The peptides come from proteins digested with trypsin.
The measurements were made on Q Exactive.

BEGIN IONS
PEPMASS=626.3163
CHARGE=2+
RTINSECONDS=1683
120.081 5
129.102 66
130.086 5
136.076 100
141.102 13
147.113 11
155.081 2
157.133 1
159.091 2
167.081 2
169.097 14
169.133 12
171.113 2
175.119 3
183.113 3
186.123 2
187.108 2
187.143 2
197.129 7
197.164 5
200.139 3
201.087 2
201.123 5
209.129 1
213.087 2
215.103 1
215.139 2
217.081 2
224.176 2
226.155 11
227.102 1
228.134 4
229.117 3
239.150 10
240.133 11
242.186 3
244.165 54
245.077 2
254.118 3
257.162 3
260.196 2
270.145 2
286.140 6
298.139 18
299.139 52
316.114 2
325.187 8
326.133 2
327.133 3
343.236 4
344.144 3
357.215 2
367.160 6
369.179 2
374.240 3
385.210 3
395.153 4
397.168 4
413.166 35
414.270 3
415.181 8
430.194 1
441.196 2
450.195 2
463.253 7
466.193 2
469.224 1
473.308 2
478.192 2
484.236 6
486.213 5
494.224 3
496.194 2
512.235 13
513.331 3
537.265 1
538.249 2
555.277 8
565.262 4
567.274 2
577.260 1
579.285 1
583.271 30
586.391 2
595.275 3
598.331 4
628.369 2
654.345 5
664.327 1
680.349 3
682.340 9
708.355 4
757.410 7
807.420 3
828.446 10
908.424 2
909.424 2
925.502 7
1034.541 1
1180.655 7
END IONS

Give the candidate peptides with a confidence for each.
- YYPAEDVAVPK - secure

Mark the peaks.
136.076 [imm Y] | 129.102 [y1-H2O] | 244.165 [y2] | 299.139 [a2] | 413.166 [internal PAED] | 583.271 [internal PAEDVA] | 298.139 [internal PAE] | 512.235 [internal PAEDV] | 147.113 [y1] | 226.155 [y2-H2O] | 828.446 [y8] | 415.181 [internal AEDV] | 463.253 [y9++] | 757.410 [y7] | 925.502 [y9] | 286.140 [internal DVA] | 130.086 [y1-NH3] | 343.236 [y3] | 327.133 [b2] | 513.331 [y5] | 414.270 [y4] | 385.210 [internal DVAV] | 344.144 [internal EDV] | 628.369 [y6] | 316.114 [internal AED] | 326.133 [internal EDV-H2O]
Probably co-isolated: KIPVQKPGPDEVLVNIK, charge 3, m/z 625.37; its peaks: 242.186 [b2] | 260.196 [y2] | 374.240 [y3] | 473.308 [y4] | 586.391 [y5] | 1180.655 [y11]